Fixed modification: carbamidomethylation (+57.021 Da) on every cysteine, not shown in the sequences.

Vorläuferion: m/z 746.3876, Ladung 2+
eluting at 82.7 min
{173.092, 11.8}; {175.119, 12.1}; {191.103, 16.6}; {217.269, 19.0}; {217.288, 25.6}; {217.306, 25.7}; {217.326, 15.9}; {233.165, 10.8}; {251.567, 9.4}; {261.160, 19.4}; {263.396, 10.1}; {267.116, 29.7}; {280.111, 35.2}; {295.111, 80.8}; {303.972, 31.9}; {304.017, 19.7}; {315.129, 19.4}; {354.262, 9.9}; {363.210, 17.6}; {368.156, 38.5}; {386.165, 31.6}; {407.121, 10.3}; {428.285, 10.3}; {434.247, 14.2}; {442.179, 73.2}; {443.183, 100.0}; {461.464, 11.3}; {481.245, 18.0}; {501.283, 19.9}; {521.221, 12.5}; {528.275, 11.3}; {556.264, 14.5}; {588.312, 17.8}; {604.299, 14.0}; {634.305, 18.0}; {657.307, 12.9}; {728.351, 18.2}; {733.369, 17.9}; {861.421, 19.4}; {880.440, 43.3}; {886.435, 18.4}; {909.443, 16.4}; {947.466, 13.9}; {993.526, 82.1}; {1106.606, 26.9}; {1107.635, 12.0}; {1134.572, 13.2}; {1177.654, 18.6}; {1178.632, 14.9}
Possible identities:
#1 EGQAIIFVIDSGDK 0.99
Modified residues: none | Elemental formula: C66H106N16O23 | Theoretical neutral mass: 1490.7617 Da | Mass error: -0.7 ppm | Matched intensity: 28% | Backbone bonds with an ion: 7 of 13 | Species: Danio rerio | Precursor neutral mass: 1490.761 Da
Peak labels: 315.129: b3, 368.156: b4-H2O, 386.165: b4, 481.245: b5-H2O, 521.221: y5, 634.305: y6, 733.369: y7, 880.440: y8, 993.526: y9, 1106.606: y10, 1177.654: y11

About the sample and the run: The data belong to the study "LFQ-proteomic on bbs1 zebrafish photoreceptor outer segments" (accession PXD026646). The sample comes from Danio rerio. The digesting enzyme was trypsin. The peptide ions were fragmented by HCD; the mass spectrometer was Q Exactive HF.